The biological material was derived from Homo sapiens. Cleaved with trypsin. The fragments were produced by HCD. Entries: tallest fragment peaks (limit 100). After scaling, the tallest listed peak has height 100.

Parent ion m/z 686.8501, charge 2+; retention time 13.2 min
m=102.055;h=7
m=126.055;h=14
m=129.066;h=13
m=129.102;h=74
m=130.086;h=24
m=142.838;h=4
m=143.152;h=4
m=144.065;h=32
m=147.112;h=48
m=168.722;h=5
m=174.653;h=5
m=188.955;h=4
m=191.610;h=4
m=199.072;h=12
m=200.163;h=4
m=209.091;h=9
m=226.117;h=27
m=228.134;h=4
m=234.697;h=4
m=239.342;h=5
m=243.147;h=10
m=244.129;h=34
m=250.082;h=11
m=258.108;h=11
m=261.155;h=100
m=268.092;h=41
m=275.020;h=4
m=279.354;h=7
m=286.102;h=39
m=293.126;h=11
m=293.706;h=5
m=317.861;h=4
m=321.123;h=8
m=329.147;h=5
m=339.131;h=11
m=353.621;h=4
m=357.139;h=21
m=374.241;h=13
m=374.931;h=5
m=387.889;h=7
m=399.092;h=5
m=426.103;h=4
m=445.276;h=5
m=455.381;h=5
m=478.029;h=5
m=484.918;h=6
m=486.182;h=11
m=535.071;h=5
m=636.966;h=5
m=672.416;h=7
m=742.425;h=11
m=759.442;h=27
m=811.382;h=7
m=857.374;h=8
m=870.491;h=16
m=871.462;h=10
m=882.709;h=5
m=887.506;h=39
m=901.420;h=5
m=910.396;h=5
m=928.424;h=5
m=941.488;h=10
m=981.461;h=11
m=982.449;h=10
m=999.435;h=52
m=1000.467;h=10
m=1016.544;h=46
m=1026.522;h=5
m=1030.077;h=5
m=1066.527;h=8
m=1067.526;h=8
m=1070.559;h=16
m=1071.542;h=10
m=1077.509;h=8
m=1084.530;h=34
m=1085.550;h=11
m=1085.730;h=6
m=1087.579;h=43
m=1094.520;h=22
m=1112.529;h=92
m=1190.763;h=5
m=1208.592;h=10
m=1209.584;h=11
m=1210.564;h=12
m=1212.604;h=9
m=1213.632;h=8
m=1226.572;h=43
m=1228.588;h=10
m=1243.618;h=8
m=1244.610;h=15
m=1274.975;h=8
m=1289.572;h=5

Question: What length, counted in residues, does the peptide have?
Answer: It has 12 residues.

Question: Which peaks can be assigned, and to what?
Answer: 147.112 is y1 +K | 261.155 is y2 +N | 374.241 is y3 +I | 445.276 is y4 +A | 672.416 is y6 +RA | 759.442 is y7 +S | 887.506 is y8 +Q | 1016.544 is y9 +E | 1087.579 is y10 +A | 286.102 is b2 +(+42.01)-EN | 357.139 is b3 +A | 486.182 is b4 +E | 857.374 is b7 +QSR | 999.435 is b9 +AA | 1112.529 is b10 +I | 1226.572 is b11 +N | 129.102 is y1-H2O | 130.086 is y1-NH3 | 243.147 is y2-H2O | 244.129 is y2-NH3 | 742.425 is y7-NH3 | 1070.559 is y10-NH3 | 268.092 is b2-H2O | 339.131 is b3-H2O | 910.396 is b8-H2O | 1094.520 is b10-H2O | 144.065 is a1 | 258.108 is a2 | 329.147 is a3 | 1084.530 is a10 | 228.134 is int. IN | 102.055 is immonium E

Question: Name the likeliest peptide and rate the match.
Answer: (+42.01)-ENAEQSRAAINK (prob. 99%)

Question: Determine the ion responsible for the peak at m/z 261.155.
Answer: m/z 261.155 is assigned as y2, that is, the last 2 residues (NK), charge 1+.

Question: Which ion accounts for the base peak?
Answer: It is y2 at m/z 261.155: the last 2 residues (NK), charge 1+.

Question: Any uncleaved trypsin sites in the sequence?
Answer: 1 in total, after R7.

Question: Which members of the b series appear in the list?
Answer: b2, b3, b4, b7, b9, b10 and b11.